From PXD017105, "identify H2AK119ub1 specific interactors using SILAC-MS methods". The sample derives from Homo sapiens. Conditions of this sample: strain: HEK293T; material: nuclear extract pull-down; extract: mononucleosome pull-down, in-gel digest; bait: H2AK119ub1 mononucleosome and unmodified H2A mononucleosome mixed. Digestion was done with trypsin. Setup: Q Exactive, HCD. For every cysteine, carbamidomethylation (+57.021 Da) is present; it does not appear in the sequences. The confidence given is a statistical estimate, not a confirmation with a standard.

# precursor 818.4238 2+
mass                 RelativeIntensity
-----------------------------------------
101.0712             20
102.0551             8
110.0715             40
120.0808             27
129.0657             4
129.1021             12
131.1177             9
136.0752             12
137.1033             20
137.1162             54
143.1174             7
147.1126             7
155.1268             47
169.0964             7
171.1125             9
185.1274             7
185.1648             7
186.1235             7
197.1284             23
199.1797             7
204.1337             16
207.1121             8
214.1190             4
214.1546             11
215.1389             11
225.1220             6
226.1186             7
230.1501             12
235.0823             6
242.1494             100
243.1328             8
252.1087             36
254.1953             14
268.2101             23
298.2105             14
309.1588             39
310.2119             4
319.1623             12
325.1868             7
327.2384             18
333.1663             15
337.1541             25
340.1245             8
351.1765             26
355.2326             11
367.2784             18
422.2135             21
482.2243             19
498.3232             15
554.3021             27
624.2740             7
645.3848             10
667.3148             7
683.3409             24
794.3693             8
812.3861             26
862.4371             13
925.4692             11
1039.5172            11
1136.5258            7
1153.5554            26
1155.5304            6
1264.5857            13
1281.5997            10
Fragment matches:
155.1268	y1 +K[Label:13C(6)15N(2)]
268.2101	y2 +L
554.3021	y5 +GND
683.3409	y6 +E
812.3861	y7 +E
925.4692	y8 +L
1039.5172	y9 +N
1153.5554	y10 +N
129.0657	b2 +AG
242.1494	b3 +L
355.2326	b4 +L
137.1162	y1-H2O
794.3693	y7-H2O
1136.5258	y10-NH3
1264.5857	y11-NH3
101.0712	a2
214.1546	a3
327.2384	a4
102.0551	immonium E
Suggested sequence: AGLLQNNLEEGNDLK[Label:13C(6)15N(2)]
Conf.: almost certain
PTMs: a heavy SILAC label on K15; Elemental formula: C62[13C]6H114N18[15N]2O26; Theoretical neutral mass: 1634.8355 Da; Mass error: -1.5 ppm; Intensity explained: 42%; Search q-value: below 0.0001; Protein match: Jerky protein homolog-like (JRKL, Q9Y4A0); Position in protein: 340-354; Species: Homo sapiens